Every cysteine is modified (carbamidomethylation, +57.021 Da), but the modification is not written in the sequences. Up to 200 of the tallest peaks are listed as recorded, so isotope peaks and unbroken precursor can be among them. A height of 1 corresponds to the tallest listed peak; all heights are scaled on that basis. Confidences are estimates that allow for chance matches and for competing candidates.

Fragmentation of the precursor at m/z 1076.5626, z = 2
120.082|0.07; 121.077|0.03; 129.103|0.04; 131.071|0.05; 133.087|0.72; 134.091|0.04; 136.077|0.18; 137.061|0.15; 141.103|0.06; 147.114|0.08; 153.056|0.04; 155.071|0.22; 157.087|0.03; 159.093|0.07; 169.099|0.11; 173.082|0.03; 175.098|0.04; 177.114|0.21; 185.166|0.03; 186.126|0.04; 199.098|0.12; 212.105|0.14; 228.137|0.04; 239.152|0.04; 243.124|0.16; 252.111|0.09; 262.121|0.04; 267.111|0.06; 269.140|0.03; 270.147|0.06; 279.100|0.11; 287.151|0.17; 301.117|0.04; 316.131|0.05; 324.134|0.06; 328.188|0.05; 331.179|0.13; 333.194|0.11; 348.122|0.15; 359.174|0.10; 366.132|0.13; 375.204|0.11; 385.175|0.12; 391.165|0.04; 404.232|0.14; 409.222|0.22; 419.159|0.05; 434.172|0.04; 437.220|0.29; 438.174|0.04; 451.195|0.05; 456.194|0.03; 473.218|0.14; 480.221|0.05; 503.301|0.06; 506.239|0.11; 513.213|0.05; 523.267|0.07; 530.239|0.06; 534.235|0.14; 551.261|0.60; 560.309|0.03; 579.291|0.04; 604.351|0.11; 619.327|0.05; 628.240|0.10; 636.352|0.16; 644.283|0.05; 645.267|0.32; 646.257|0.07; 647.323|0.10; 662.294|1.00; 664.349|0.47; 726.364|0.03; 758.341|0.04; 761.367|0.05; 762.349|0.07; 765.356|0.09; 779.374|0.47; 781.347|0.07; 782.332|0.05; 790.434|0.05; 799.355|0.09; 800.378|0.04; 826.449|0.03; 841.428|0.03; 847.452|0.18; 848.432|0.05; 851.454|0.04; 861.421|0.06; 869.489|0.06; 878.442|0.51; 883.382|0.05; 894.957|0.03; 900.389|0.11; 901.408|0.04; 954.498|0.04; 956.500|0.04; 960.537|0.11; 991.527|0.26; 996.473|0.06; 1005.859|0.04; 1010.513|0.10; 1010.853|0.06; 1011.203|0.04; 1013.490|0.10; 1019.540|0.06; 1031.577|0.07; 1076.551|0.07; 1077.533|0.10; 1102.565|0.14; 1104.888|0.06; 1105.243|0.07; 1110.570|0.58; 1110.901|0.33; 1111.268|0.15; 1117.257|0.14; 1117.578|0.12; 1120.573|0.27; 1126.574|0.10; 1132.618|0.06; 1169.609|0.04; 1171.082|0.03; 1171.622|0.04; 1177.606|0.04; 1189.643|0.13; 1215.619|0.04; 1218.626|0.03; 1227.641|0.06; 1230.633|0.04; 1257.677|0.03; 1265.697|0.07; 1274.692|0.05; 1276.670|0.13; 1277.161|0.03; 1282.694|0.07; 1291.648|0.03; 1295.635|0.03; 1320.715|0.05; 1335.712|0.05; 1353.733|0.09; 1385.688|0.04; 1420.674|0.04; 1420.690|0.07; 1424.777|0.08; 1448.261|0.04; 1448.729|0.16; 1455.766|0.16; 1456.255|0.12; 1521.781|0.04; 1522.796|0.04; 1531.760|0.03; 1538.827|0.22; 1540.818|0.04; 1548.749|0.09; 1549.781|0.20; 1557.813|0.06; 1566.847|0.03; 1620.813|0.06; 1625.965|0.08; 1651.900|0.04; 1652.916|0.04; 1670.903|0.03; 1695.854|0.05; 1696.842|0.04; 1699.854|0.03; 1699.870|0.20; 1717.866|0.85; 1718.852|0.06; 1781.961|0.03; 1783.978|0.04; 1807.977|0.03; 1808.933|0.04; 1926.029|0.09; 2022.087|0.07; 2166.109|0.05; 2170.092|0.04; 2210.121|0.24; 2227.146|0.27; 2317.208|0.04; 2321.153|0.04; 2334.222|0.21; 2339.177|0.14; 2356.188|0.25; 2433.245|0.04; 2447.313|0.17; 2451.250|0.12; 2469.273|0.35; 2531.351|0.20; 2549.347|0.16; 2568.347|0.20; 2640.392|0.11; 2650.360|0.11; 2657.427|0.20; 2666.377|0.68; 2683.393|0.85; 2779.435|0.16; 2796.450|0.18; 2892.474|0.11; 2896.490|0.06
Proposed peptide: LFNMLSAVREMDKESILR (confidence 90%)
Modified residues: none
Theoretical neutral mass: 2151.1180 Da
Mass error: -3.4 ppm
Explained intensity: 5%
Organism: Homo sapiens
Neutral mass: 2151.111 Da
Residues whose order the peaks leave open: L1-N3, S6-V8, M11-R18
Annotated peaks: 1120.573 -> y9, 991.527 -> y8, 1102.565 -> y9-H2O, 1276.670 -> y10, 375.204 -> b3, 506.239 -> b4, 120.082 -> immonium F, 619.327 -> b5

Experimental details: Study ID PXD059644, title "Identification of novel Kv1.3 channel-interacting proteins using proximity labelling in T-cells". Material from Homo sapiens was analysed. Experimental condition: strain: Jurkat clone E6-1; material: cells; medium: RPMI-1640 with 10% FBS. Proteolysis was carried out with trypsin. MS/MS acquired on Q Exactive. Fragment m/z values are singly charged equivalents where a charge could be assigned, and as recorded otherwise.